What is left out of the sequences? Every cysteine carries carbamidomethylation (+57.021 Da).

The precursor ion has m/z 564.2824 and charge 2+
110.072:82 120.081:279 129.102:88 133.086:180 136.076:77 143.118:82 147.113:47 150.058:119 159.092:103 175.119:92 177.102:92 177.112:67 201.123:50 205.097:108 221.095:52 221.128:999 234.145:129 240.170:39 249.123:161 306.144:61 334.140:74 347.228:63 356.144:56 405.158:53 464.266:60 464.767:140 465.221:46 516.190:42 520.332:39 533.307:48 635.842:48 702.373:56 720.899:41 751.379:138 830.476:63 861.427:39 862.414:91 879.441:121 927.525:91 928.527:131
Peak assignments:
- 147.11: y1
- 234.15: y2
- 347.23: y3
- 533.31: y4
- 751.38: y6
- 879.44: y7
- 249.12: b2
- 129.10: y1-H2O
- 861.43: y7-H2O
- 862.41: y7-NH3
- 221.13: a2
- 201.12: internal-IS
- 405.16: internal-SMW
- 120.08: imm. F
- 159.09: imm. W
Sequence: TFQSMWISK
Match probability: 99%
Alternative assignments: none in contention
Modifications: none; Elemental formula: C52H78N12O14S; Monoisotopic mass: 1126.5481 Da; Matched intensity: 55%; Cleavages seen: 6 of 8; Observed mass: 1126.550 Da; Cleavage: one end was not made by the enzyme; Residues the ladder does not order: T1-F2, S4-M5

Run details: The material is from Phaffia rhodozyma. The sample: strain: CBS 6938; genotype: wild type; material: cells; time: 12 h culture; extract: K-ε-GG ubiquitin remnant peptide enrichment. Digest: trypsin. How were the spectra acquired? On Q Exactive HF-X, using HCD.